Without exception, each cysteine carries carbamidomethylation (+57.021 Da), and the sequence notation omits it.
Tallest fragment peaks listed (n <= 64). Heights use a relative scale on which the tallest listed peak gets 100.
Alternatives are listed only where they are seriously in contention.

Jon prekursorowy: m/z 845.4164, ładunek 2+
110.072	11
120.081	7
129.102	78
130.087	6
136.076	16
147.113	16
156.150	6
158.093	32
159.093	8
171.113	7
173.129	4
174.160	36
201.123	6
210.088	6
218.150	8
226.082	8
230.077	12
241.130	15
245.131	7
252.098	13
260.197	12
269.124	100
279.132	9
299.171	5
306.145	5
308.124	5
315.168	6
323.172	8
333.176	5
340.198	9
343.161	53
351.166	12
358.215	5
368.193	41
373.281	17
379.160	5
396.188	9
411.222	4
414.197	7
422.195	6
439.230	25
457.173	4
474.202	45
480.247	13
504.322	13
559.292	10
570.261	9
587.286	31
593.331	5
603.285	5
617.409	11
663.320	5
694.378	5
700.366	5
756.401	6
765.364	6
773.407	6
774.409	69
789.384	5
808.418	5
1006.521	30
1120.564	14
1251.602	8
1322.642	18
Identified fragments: y1 at 147.113 | y2 at 218.150 | y3 at 333.176 | y4 at 480.247 | y5 at 593.331 | y6 at 694.378 | y7 at 808.418 | y9 at 1006.521 | y10 at 1120.564 | y11 at 1251.602 | y12 at 1322.642 | b2 at 269.124 | b3 at 368.193 | b4 at 439.230 | y1-H2O at 129.102 | y1-NH3 at 130.087 | y2-NH3 at 201.123 | y3-H2O at 315.168 | b2-NH3 at 252.098 | b3-NH3 at 351.166 | a2 at 241.130 | a3 at 340.198 | internal-QVA at 299.171 | internal-PTNT at 414.197 | immonium F at 120.081
Candidate sequences: {"(+26.02)-NQVAMNPTNTIFDAK": "85%"}
Mass error: -0.6 ppm
Explained intensity: 47%
Neutral mass: 1688.818 Da

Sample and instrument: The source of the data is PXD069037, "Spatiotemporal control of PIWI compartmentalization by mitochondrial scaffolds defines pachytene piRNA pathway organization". Taxonomy: Mus musculus. Digested with trypsin. The measurements were made on Q Exactive. Note that fragments of known charge are reported as if singly charged.